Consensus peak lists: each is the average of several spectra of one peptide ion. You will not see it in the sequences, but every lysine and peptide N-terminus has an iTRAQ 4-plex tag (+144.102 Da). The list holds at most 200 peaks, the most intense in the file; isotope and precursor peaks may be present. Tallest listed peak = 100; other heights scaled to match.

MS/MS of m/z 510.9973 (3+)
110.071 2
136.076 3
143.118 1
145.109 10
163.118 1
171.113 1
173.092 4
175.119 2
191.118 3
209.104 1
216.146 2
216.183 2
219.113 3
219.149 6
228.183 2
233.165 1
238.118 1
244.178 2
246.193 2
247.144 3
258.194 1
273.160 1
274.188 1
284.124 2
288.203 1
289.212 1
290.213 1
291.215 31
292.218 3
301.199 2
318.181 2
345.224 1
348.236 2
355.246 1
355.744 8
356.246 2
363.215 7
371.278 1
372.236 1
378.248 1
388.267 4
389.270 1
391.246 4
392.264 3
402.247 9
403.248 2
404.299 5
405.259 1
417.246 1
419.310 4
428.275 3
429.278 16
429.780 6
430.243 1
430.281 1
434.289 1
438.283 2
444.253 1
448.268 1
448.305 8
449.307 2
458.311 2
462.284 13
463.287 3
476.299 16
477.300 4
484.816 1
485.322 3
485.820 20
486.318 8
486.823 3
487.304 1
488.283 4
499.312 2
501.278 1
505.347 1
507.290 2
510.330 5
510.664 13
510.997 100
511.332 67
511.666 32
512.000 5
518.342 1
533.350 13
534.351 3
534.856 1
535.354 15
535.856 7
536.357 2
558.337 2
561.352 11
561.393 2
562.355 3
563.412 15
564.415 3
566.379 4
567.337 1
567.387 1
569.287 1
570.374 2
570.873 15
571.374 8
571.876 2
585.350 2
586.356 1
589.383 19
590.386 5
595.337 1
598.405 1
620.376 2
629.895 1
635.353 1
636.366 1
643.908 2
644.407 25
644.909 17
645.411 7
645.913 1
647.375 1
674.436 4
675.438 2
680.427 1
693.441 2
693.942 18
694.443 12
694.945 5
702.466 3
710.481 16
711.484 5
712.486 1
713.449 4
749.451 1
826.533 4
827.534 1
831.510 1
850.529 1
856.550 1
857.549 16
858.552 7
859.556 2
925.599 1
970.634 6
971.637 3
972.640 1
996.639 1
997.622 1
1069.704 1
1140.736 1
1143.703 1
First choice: VFAVLFFKK - almost certain
Theoretical neutral mass: 1529.9699 Da
Matched intensity: 68%
Stretches of unproven order: none
Identified fragments: 291.215 y1, 563.412 y2, 710.481 y3, 355.744 y3(2+), 857.549 y4, 429.278 y4(2+), 970.634 y5, 485.820 y5(2+), 1069.704 y6, 535.354 y6(2+), 1140.736 y7, 570.873 y7(2+), 644.407 y8(2+), 244.178 b1, 391.246 b2, 462.284 b3, 561.352 b4, 674.436 b5, 274.188 y1-NH3, 216.183 a1, 434.289 a3, 533.350 a4, 510.997 precursor(3+), 143.118 int AV-CO, 171.113 int AV, 191.118 int FA-CO, 219.113 int FA, 318.181 int FAV, 507.290 int VLFF, 567.337 int FFK, 680.427 int LFFK, 145.109 tag ion, 292.218 y1 13C, 356.246 y3(2+) 13C, 429.780 y4(2+) 13C, 430.281 y4(2+) 13C2, 463.287 b3 13C, 486.318 y5(2+) 13C, 486.823 y5(2+) 13C2, 511.332 precursor(3+) 13C, 511.666 precursor(3+) 13C2, 512.000 precursor(3+) 13C3, 534.351 a4 13C, 535.856 y6(2+) 13C, 536.357 y6(2+) 13C2, 562.355 b4 13C, 564.415 y2 13C, 571.374 y7(2+) 13C, 571.876 y7(2+) 13C2, 644.909 y8(2+) 13C, 645.411 y8(2+) 13C2, 645.913 y8(2+) 13C3, 675.438 b5 13C, 711.484 y3 13C, 712.486 y3 13C2, 858.552 y4 13C, 859.556 y4 13C2, 971.637 y5 13C, 972.640 y5 13C2

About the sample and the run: Sample: Plasmodium falciparum. Fragmentation was done with HCD.